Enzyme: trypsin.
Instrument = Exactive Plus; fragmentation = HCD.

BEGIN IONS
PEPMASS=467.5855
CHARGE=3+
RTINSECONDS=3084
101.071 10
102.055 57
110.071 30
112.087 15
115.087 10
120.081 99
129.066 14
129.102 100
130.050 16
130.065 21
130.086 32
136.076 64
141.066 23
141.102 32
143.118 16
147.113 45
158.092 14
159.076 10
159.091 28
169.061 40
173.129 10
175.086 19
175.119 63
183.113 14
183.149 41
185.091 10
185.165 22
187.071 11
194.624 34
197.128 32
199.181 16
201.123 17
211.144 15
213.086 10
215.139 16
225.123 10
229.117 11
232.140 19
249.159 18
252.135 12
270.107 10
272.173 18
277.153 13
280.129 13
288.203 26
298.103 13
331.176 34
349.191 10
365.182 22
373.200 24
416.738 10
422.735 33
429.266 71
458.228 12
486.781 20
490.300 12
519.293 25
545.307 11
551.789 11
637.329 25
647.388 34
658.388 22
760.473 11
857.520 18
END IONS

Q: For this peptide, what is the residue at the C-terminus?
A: K = lysine.

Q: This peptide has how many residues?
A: It has 12 residues.

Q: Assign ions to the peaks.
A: 102.055 is a1, 129.102 is y1-H2O, 130.086 is y1-NH3, 147.113 is y1, 159.076 is a2, 159.091 is imm W, 169.061 is b2-H2O, 187.071 is b2, 298.103 is b3-H2O, 331.176 is y2-H2O, 349.191 is y2, 429.266 is y7++, 486.781 is y8++, 519.293 is y4, 647.388 is y5, 760.473 is y6, 857.520 is y7

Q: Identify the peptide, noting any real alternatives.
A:
1) EGEIDPIKGIW(ox)K: 90%

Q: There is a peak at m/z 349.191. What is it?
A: m/z 349.191 is identified as y2, representing the last 2 residues (WK), charge 1+.

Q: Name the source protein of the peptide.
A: Carbon monoxide dehydrogenase/acetyl-CoA synthase subunit alpha (P27988), residues 554 to 565; it is shared, with other genes numbering 2.

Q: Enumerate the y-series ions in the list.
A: y1, y2, y4, y5, y6, y7 and y8.

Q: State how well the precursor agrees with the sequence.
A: From the calculated m/z, 467.5855, an error of 0.0 ppm follows.